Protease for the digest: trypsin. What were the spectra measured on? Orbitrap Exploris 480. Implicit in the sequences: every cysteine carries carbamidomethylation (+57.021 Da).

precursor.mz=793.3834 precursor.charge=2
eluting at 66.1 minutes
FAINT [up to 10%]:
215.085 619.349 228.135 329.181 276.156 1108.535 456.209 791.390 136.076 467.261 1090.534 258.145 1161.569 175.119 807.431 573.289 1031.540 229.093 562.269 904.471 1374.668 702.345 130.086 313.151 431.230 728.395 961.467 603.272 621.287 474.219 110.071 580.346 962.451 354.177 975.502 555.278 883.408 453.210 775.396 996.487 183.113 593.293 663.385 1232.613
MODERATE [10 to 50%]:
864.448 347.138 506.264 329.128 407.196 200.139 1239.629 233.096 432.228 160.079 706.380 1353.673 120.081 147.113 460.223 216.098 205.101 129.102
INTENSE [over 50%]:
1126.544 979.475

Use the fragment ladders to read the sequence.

The neutral mass is 1584.752 Da for the 2+ precursor at m/z 793.3834.

y ions: C-terminus first, starting mass water plus a proton (19.018):
y1 147.113: +128.095 = K
y2 276.156: +129.043 = E
y3 407.196: +131.040 = M
y4 506.264: +99.068 = V
y5 619.349: +113.085 = L/I
y6 706.380: +87.031 = S
y7 807.431: +101.051 = T
y8 864.448: +57.017 = G
y9 979.475: +115.027 = D
y10 1126.544: +147.069 = F
y11 1239.629: +113.085 = L/I
y12 1353.673: +114.044 = N
Delta (MH+ - last y): 232.09 = a mass that would fit M + T

With a proton (1.007) as the starting point, the b ladder from the N-terminus reads:
b2 233.096: +232.089 = a mass that would fit M + T
b3 347.138: +114.042 = N
b4 460.223: +113.085 = L/I

Combined: (232.089 Da)NLFDGTSLVMEK. These steps give only the mass of each gap. L = Leu or Ile.

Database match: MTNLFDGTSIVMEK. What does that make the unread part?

232.089: MT, 232.088 by calculation
Whole peptide: calculated 1584.753 Da, measured 1584.752.

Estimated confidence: 0.99
Fragment assignments: 1126.544: y10 | 979.475: y9 | 864.448: y8 | 347.138: b3 | 506.264: y4 | 329.128: b3-H2O | 407.196: y3 | 200.139: int. NL-CO | 1239.629: y11 | 233.096: b2 | 432.228: a4 | 706.380: y6 | 1353.673: y12 | 120.081: imm(F) | 147.113: y1 | 460.223: b4 | 216.098: int. TN | 205.101: a2 | 129.102: y1-H2O | 215.085: b2-H2O | 619.349: y5 | 228.135: int. NL | 329.181: int. TNL | 276.156: y2 | 1108.535: y10-H2O | 258.145: y2-H2O | 1161.569: b11-H2O | 807.431: y7 | 130.086: y1-NH3 | 431.230: int. SIVM | 961.467: y9-H2O | 962.451: y9-NH3